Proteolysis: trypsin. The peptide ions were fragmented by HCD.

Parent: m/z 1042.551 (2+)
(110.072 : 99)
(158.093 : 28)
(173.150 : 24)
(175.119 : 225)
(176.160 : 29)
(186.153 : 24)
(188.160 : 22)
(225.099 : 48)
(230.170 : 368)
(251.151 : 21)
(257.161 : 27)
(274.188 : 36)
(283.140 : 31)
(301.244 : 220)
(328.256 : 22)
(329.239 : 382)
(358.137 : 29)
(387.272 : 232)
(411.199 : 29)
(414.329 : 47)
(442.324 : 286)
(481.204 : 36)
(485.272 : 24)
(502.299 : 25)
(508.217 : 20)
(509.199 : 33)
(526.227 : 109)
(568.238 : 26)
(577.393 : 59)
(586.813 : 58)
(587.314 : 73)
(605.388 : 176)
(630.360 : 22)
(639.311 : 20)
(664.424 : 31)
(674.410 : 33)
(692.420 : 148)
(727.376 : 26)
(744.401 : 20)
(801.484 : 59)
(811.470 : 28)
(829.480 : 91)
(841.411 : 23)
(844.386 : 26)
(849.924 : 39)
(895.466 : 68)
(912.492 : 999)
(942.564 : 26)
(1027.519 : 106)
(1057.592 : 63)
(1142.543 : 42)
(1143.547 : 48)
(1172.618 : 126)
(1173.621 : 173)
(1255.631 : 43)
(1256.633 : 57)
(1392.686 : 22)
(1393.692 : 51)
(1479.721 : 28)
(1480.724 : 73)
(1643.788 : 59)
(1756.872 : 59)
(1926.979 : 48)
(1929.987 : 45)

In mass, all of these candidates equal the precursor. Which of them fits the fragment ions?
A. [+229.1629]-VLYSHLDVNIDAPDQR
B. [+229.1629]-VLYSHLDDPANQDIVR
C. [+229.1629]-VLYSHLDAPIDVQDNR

Result: B, [+229.1629]-VLYSHLDDPANQDIVR. b and y ions with a match: 13 for A, 21 for B and 13 for C.

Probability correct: 99%
Fragment annotation:
Imm-H: 110.072
y1-NH3: 158.093
y1: 175.119
SH internal: 225.099
cleaved tag: 230.170
HL internal: 251.151
y2-NH3: 257.161
y2: 274.188
PAN internal: 283.140
a1: 301.244
b1: 329.239
NQD internal: 358.137
y3: 387.272
PANQ internal: 411.199
a2: 414.329
b2: 442.324
HLDD internal: 481.204
y4-NH3: 485.272
y4: 502.299
PANQD internal: 526.227
a3: 577.393
b8++: 586.813
b8++ 13C: 587.314
b3: 605.388
y5: 630.360
PANQDI internal: 639.311
a4: 664.424
b4-H2O: 674.410
b4: 692.420
y6-NH3: 727.376
y6: 744.401
a5: 801.484
b5-H2O: 811.470
b5: 829.480
y8-NH3: 895.466
y8: 912.492
b6: 942.564
y9: 1027.519
b7: 1057.592
y10: 1142.543
y10 13C: 1143.547
b8: 1172.618
b8 13C: 1173.621
y11: 1255.631
y11 13C: 1256.633
y12: 1392.686
y13: 1479.721